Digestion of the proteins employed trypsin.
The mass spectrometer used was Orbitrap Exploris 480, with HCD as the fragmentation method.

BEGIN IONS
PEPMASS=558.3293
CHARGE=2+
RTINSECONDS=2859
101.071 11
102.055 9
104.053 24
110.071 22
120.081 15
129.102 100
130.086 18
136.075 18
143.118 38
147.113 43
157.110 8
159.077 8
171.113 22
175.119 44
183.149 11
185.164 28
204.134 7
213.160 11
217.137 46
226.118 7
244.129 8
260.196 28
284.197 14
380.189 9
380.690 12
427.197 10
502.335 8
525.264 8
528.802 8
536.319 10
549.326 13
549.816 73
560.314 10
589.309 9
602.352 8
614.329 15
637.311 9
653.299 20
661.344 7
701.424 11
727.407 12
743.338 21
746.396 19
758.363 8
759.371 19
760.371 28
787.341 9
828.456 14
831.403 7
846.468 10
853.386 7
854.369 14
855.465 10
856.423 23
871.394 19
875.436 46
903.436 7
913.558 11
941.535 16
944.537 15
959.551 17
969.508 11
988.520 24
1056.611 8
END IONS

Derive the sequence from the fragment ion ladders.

For precursor m/z 558.3293 and charge 2+: neutral mass 1114.644 Da.

Here is the y series, read from the C-terminus and starting from water plus a proton (19.018):
y1 175.119: +156.101 = R
y(n) 502.335: +327.216 = a stretch of undetermined residues
y(n) 846.468: +344.133 = a stretch of undetermined residues
y(n) 959.551: +113.083 = L/I
From the last y ion up to MH+: 156.10 = R

b series, reading in from the N-terminus, initial value a proton (1.007):
b(n) 614.329: +613.322 = a stretch of undetermined residues
b(n) 727.407: +113.078 = L/I
b(n) 828.456: +101.049 = T
b(n) 941.535: +113.079 = L/I
(MH+ - H2O) less the final b ion: 156.11 = R

The steps fix RL<gap 344.133>LTLR, where a mass stands for residues that they leave open. Any L could be I.

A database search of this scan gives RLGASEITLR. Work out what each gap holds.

344.133: GASE, 344.133 by calculation
Total: 1114.646 Da calculated, 1114.644 Da from the precursor.

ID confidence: 99%
Peak assignments: precursor-NH3^2 549.816 | y(1) 175.119 | y(9) 959.551 | b(9) 941.535 | b(6) 614.329 | b(8) 828.456 | precursor-H2O^2 549.326 | b(7) 727.407 | y(8) 846.468 | Imm-E 102.055 | y(4) 502.335